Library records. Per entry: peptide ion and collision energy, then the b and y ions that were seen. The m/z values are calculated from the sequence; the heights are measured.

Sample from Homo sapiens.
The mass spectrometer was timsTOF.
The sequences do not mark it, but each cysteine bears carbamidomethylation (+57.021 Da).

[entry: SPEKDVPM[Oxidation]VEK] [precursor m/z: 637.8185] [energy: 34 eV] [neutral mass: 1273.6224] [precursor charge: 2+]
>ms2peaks
{276.155, 709} y2
{442.230, 326} b4
{557.257, 1000} b5
{619.312, 354} y5
{656.325, 740} b6
{718.380, 267} y6
{833.407, 70} y7
{900.413, 77} b8
{999.482, 221} b9
{1128.524, 102} b10

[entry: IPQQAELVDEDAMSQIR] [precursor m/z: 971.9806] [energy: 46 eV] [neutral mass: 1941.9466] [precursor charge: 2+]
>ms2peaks
{339.203, 1000} b3
{467.261, 780} b4
{503.294, 754} y4
{538.298, 610} b5
{634.334, 517} y5
{667.341, 593} b6
{780.425, 263} b7
{820.398, 788} y7
{879.493, 500} b8
{949.441, 237} y8
{994.520, 305} b9
{1064.468, 398} y9
{1163.536, 161} y10
{1238.590, 288} b11
{1405.663, 356} y12
{1476.700, 76} y13

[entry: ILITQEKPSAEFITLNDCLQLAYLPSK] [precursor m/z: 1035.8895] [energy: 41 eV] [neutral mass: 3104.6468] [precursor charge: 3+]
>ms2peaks
{331.198, 831} y3
{444.282, 754} y4
{605.838, 593} b11^2
{607.345, 559} y5
{654.337, 373} y11^2
{678.382, 542} y6
{679.372, 610} b12^2
{767.900, 1000} y13^2
{786.438, 432} b14^2
{791.466, 500} y7
{919.525, 491} y8
{1037.530, 746} b18^2
{1081.625, 763} b10
{1140.583, 864} y20^2
{1210.668, 466} b11
{1470.820, 322} b13

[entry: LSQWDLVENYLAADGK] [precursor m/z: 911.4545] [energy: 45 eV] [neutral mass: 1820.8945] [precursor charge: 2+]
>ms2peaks
{329.182, 521} b3
{390.198, 776} y4
{461.235, 1000} y5
{515.261, 542} b4
{574.320, 596} y6
{630.288, 627} b5
{737.383, 521} y7
{842.441, 660} b7
{851.426, 787} y8
{980.468, 202} y9
{1079.537, 606} y10
{1085.526, 394} b9
{1192.621, 564} y11

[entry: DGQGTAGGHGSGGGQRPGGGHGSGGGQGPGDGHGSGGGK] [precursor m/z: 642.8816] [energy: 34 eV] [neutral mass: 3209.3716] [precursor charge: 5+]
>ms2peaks
{301.114, 465} b3
{328.659, 698} y8^2
{414.683, 572} y10^2
{462.231, 358} y6
{463.210, 484} y11^2
{491.720, 723} y12^2
{530.221, 541} b6
{584.260, 723} y14^2
{587.242, 579} b7
{599.290, 226} y7
{644.263, 390} b8
{656.311, 434} y8
{684.798, 598} y17^2
{690.804, 1000} b16^2
{771.338, 251} y9
{810.349, 170} y20^2
{828.359, 283} y10
{915.897, 358} y23^2
{925.412, 233} y11
{982.434, 390} y12
{1039.419, 358} b13
{1167.514, 321} y14

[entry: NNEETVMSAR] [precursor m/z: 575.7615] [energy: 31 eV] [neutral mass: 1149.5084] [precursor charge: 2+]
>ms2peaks
{333.188, 1000} y3
{358.136, 835} b3
{464.229, 906} y4
{563.297, 600} y5
{664.345, 706} y6
{793.387, 412} y7
{922.430, 659} y8

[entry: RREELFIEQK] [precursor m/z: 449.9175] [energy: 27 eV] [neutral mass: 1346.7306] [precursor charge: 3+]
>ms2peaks
{275.171, 294} y2
{313.210, 180} b2
{342.693, 344} b5^2
{416.227, 607} b6^2
{442.252, 186} b3
{472.769, 523} b7^2
{517.298, 251} y4
{537.291, 1000} b8^2
{571.295, 201} b4
{601.320, 700} b9^2
{664.366, 133} y5
{684.379, 164} b5
{777.451, 180} y6
{831.447, 201} b6
{944.531, 189} b7
{1073.574, 220} b8

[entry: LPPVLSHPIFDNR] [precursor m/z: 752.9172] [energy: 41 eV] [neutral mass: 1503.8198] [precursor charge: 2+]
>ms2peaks
{289.162, 576} y2
{308.197, 717} b3
{404.189, 533} y3
{407.265, 750} b4
{520.349, 457} b5
{551.257, 620} y4
{607.381, 804} b6
{664.341, 98} y5
{744.440, 935} b7
{761.394, 793} y6
{898.453, 359} y7
{954.577, 957} b9
{985.485, 391} y8
{1098.569, 815} y9
{1101.646, 359} b10
{1216.672, 1000} b11
{1294.690, 750} y11

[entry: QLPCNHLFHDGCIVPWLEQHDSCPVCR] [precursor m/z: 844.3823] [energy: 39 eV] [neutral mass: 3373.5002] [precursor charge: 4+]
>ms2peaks
{346.154, 361} y5^2
{434.218, 57} y3
{515.713, 722} y8^2
{531.271, 411} y4
{579.743, 703} y9^2
{691.301, 228} y5
{700.806, 538} y11^2
{778.333, 335} y6
{842.372, 633} y13^2
{846.393, 361} b14^2
{891.906, 583} y14^2
{893.360, 335} y7
{1010.488, 297} b8
{1030.419, 57} y8
{1056.974, 1000} y17^2
{1158.478, 329} y9
{1287.521, 335} y10
{1400.604, 494} y11

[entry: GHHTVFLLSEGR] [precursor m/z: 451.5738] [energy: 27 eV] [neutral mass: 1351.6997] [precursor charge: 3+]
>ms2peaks
{232.140, 269} y2
{332.147, 256} b3
{340.169, 251} b6^2
{361.183, 440} y3
{433.194, 264} b4
{448.215, 1000} y4
{532.263, 300} b5
{561.291, 357} b10^2
{561.299, 595} y5
{579.817, 436} y10^2
{674.383, 348} y6
{679.331, 361} b6
{792.415, 396} b7
{821.452, 401} y7

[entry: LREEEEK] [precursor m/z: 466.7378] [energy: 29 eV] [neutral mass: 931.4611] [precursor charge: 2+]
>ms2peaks
{270.192, 951} b2
{276.155, 539} y2
{405.198, 804} y3
{528.278, 824} b4
{534.241, 490} y4
{657.320, 1000} b5
{663.283, 618} y5
{786.363, 559} b6